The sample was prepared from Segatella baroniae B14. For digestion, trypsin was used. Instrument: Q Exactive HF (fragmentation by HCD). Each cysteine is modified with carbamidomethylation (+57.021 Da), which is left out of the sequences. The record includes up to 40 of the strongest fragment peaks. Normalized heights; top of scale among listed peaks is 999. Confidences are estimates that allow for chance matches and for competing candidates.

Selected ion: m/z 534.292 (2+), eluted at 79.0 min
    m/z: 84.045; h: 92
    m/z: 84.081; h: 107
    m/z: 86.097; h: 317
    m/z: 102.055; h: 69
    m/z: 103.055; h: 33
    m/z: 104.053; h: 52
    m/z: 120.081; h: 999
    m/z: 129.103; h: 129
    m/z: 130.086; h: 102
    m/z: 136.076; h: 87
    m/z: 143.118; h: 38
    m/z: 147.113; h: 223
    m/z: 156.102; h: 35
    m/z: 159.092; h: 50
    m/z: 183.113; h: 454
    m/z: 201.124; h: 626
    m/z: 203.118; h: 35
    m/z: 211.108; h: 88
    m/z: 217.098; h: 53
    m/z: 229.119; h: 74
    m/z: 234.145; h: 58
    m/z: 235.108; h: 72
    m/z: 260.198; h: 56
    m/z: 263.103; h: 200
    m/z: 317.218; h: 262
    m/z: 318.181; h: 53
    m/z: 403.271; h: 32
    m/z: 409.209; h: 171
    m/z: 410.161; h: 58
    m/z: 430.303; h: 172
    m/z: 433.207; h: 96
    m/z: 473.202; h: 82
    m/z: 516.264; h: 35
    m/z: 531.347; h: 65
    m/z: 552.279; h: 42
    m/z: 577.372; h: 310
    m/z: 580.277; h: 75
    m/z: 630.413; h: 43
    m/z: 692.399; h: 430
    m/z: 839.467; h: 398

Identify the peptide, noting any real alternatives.
EVFDFLGIK (almost certain)

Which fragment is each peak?
147.11 -> y1 | 260.20 -> y2 | 317.22 -> y3 | 430.30 -> y4 | 577.37 -> y5 | 692.40 -> y6 | 839.47 -> y7 | 229.12 -> b2 | 129.10 -> y1-H2O | 130.09 -> y1-NH3 | 211.11 -> b2-H2O | 473.20 -> b4-H2O | 102.06 -> a1 | 201.12 -> a2 | 235.11 -> int. FD-CO | 263.10 -> int. FD | 318.18 -> int. FLG | 433.21 -> int. DFLG | 84.05 -> Imm-E-H2O | 84.08 -> Imm-K-NH3 | 86.10 -> Imm-L/I | 120.08 -> Imm-F

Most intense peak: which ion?
The peak at m/z 120.081 is Imm-F: the immonium ion of phenylalanine.

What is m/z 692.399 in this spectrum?
m/z 692.399 is due to y6, that is, the last 6 residues (DFLGIK), charge 1+.

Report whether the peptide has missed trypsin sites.
It has none.